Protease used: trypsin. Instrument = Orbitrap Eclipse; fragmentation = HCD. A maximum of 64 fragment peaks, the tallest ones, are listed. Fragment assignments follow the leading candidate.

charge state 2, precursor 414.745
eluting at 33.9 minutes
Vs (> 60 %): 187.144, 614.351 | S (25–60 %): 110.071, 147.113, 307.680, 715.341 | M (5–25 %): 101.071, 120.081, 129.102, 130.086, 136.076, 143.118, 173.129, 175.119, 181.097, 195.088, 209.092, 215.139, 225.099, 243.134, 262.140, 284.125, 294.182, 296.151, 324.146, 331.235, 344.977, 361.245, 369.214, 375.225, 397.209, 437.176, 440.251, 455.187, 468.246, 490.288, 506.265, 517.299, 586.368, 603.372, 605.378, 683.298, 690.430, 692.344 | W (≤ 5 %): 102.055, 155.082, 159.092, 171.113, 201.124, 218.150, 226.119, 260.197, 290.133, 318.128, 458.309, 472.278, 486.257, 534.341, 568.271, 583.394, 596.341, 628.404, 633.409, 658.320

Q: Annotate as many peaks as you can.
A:
147.113 → y1 +K
218.150 → y2 +A
331.235 → y3 +L
517.299 → y5 +GE
614.351 → y6 +P
307.680 → y6++
215.139 → b2 +TL
369.214 → b4 +PG
129.102 → y1-H2O
130.086 → y1-NH3
201.124 → y2-NH3
596.341 → y6-H2O
294.182 → b3-H2O
187.144 → a2
155.082 → int PG
243.134 → int EL
284.125 → int PGE
397.209 → int LPGE
468.246 → int PGELA
102.055 → imm(E)

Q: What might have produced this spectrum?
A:
1) TLPGELAK | very strong, 99%

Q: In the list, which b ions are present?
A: b2 and b4.

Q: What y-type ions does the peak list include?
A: y1, y2, y3, y5 and y6.